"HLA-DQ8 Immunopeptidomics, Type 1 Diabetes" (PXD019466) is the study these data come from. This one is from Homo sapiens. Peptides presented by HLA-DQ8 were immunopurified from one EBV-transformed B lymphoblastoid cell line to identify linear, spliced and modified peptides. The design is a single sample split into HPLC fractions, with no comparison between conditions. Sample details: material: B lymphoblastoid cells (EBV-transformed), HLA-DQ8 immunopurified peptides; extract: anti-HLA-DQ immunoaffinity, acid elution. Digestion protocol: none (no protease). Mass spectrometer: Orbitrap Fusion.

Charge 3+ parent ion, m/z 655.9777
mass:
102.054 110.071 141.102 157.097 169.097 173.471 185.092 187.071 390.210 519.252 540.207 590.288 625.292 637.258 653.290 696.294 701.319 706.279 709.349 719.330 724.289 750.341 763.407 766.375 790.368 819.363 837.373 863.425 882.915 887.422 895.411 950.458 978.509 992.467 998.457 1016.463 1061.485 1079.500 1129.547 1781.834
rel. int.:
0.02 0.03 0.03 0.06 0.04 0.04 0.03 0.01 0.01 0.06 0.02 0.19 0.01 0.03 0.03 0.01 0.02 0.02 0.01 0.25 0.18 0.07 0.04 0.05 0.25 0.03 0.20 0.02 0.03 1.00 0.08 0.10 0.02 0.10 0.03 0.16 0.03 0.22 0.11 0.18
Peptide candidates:
- SPGESEHLLEPAEAERSQ, probability 99%
Modifications: none
Molecular formula: C81H128N24O33
Calculated monoisotopic mass: 1964.9076 Da
Mass error: +1.9 ppm
Share of listed intensity explained: 86%
Backbone bonds with an ion: 10 of 17
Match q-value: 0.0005
Source protein: Tumor necrosis factor receptor superfamily member 10B (TNFRSF10B, O14763)
Protein's organism: Homo sapiens
Measured neutral mass: 1964.911 Da
Annotation:
* 102.05 = Imm-E
* 110.07 = Imm-H
* 141.10 = internal PA-CO
* 157.10 = a(2)
* 169.10 = internal PA
* 185.09 = b(2)
* 187.07 = internal GE
* 390.21 = y(3)
* 519.25 = y(4)
* 590.29 = y(5)
* 637.26 = internal PGESEH
* 696.29 = a(7)
* 701.32 = y(6)-H2O
* 706.28 = b(7)-H2O
* 719.33 = y(6)
* 724.29 = b(7)
* 790.37 = y(7)
* 819.36 = b(8)-H2O
* 837.37 = b(8)
* 887.42 = y(8)
* 950.46 = b(9)
* 998.46 = y(9)-H2O
* 1016.46 = y(9)
* 1061.49 = b(10)-H2O
* 1079.50 = b(10)
* 1129.55 = y(10)
* 1781.83 = y(16)